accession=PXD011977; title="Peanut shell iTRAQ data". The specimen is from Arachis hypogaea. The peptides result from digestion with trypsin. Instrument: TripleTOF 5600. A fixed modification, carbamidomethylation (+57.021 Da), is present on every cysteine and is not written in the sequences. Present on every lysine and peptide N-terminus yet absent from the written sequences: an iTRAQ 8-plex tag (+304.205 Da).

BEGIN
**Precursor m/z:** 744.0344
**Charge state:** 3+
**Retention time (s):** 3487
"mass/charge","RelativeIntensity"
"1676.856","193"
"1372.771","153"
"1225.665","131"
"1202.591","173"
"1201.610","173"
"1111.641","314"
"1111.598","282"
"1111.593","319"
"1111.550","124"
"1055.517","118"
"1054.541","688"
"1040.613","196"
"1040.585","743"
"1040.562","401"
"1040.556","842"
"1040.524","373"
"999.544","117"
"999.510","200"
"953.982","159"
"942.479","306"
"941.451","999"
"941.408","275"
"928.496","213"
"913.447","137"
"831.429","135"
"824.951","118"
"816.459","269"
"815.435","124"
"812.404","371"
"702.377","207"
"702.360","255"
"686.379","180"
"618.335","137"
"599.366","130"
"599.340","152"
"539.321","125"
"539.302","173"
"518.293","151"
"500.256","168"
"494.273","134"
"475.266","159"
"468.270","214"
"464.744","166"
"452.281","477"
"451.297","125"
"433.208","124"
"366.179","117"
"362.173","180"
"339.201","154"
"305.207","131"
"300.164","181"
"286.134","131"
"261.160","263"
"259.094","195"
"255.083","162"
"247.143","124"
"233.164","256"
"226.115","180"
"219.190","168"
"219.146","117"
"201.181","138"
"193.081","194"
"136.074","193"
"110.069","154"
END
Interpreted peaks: y2 193.081 | b1 452.281 | b2 599.340 | b3 686.379 | b5 928.496 | b6 999.510 | b12 1676.856 | b14^2 953.982 | imm H 110.069
Putative peptide: FFSNQALQAIDHVMMSS
Certainty: good
Other possibilities: none
Molecular formula: C91[13C]7H152N25[15N]O29S2; Calculated mass: 2229.0865 Da; Precursor mass error: -2.3 ppm; Cleavages seen: 8 of 16; Residues whose order the peaks leave open: N4-Q5, L7-H12, V13-M14